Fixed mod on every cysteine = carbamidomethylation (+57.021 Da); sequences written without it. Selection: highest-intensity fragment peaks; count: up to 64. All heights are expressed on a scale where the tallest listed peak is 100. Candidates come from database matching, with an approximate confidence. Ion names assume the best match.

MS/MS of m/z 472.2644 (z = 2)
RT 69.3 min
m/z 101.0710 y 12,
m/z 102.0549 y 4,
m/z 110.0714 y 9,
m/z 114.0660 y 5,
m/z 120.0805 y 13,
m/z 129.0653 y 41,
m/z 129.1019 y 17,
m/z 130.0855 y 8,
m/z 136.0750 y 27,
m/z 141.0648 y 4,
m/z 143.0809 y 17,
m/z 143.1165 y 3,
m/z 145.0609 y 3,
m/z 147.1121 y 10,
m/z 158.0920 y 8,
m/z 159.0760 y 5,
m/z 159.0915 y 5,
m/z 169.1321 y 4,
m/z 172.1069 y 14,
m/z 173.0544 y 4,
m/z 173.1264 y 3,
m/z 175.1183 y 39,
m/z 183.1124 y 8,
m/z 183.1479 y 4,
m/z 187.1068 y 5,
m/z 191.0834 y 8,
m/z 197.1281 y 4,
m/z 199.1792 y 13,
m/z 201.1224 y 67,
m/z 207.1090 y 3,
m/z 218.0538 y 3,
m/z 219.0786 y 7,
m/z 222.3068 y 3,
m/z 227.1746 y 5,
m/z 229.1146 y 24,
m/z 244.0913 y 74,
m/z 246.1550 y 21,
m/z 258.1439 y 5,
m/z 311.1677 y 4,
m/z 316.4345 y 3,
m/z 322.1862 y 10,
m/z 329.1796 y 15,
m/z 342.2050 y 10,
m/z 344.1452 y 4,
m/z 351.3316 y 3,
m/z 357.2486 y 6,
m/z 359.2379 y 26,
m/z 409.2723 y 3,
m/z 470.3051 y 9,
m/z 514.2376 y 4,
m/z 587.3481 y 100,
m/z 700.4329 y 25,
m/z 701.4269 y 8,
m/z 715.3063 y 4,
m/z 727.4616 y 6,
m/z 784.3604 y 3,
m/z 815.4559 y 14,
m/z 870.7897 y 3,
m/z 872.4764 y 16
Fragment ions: {"175.1183": "y1 +R", "246.1550": "y2 +A", "359.2379": "y3 +L", "587.3481": "y5 +DL", "700.4329": "y6 +I", "815.4559": "y7 +D", "872.4764": "y8 +G", "129.0653": "b2 +AG", "244.0913": "b3 +D", "158.0920": "y1-NH3", "342.2050": "y6-NH3 2+", "101.0710": "a2", "145.0609": "internal-GD-CO", "173.0544": "internal-GD", "199.1792": "internal-LL-CO", "227.1746": "internal-LL", "344.1452": "internal-DID"}
First choice: AGDIDLLAR - 99%
Modified residues: none | Chemical formula: C40H70N12O14 | Calculated mass: 942.5134 Da | Error: +0.8 ppm | Explained intensity: 53% | Bonds covered: 7 of 8 | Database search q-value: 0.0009

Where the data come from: Proteolytic enzyme: trypsin. The instrument in this experiment was Q Exactive; ions were fragmented by HCD.